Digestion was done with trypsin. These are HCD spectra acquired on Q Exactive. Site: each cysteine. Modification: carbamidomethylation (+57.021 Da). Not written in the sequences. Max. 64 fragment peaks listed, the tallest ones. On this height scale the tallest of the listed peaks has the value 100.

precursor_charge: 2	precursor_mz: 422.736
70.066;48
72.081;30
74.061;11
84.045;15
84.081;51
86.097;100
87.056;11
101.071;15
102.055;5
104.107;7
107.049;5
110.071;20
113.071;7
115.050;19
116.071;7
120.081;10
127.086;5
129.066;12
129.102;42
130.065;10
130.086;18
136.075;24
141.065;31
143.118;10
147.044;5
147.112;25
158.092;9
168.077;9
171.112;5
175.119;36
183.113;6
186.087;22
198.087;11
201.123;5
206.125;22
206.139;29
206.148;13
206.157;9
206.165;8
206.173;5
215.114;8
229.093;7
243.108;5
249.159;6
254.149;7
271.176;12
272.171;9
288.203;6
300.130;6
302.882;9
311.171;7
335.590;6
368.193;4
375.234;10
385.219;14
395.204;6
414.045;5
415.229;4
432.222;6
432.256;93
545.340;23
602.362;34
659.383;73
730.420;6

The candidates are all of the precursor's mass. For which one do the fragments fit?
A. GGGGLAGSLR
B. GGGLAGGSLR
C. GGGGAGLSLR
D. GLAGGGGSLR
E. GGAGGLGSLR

E
Matched b and y ions per candidate: 7 for A, 6 for B, 8 for C, 5 for D and 12 for E.

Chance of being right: 99%
Fragment matches:
86.097 imm L/I
87.056 a2
101.071 internal GA-CO
115.050 b2
129.066 internal GA
143.118 internal GL-CO
158.092 a3
168.077 b3-H2O
171.112 internal GL
175.119 y1
183.113 internal SL-H2O
186.087 b3
201.123 internal SL
215.114 a4
243.108 b4
271.176 y2-NH3
288.203 y2
300.130 b5
375.234 y3
385.219 y9-H2O^2+
395.204 b6-H2O
415.229 y4-NH3
432.256 y4
545.340 y5
602.362 y6
659.383 y7
730.420 y8